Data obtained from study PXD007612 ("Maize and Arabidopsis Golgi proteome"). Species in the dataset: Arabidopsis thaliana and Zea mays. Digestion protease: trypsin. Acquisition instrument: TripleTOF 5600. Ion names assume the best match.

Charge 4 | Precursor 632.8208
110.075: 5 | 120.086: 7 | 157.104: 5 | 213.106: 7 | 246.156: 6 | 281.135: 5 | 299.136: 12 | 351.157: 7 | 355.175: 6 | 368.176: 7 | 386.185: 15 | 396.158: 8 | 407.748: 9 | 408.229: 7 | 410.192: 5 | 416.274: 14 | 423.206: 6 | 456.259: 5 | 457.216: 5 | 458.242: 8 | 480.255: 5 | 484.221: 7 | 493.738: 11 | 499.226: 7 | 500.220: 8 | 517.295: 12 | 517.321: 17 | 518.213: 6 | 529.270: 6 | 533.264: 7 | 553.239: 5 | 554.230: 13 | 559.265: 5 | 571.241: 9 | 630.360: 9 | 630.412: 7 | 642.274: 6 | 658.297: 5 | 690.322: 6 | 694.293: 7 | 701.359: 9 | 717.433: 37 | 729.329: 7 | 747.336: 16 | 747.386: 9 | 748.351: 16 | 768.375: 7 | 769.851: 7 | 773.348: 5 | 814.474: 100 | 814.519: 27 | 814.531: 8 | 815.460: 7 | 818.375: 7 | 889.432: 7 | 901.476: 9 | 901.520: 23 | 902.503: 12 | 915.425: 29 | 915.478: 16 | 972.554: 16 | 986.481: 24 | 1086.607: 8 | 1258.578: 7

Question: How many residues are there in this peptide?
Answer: Peptide length = 26 residues.

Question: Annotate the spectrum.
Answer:
| m/z | ion |
|---|---|
| 246.156 | y2 +AR |
| 416.274 | y4 +GL |
| 517.321 | y5 +T |
| 630.412 | y6 +L |
| 717.433 | y7 +S |
| 814.474 | y8 +P |
| 407.748 | y8^2+ |
| 901.520 | y9 +S |
| 972.554 | y10 +A |
| 1086.607 | y11 +N |
| 386.185 | b3 +FTH |
| 533.264 | b4 +F |
| 747.336 | b6 +VD |
| 915.425 | b8 +PA |
| 458.242 | b8^2+ |
| 986.481 | b9 +A |
| 493.738 | b9^2+ |
| 529.270 | b10^2+ +A |
| 1258.578 | b13 +SGG |
| 368.176 | b3-H2O |
| 729.329 | b6-H2O |
| 769.851 | b16-H2O^2+ |
| 120.086 | a1 |
| 299.136 | internal-PSN |
| 457.216 | internal-PSNAS |
| 110.075 | imm. H |

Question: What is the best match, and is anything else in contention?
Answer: FTHFVDPAAASGGPSNASPSLTGLAR [high]

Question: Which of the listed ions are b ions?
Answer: b3, b4, b6, b8, b9, b10 and b13.

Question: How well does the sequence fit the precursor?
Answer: Error in ppm: +3.4 (calculated m/z 632.8187).

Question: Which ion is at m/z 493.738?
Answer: m/z 493.738: b9^2+, the first 9 residues (FTHFVDPAA), charge 2+.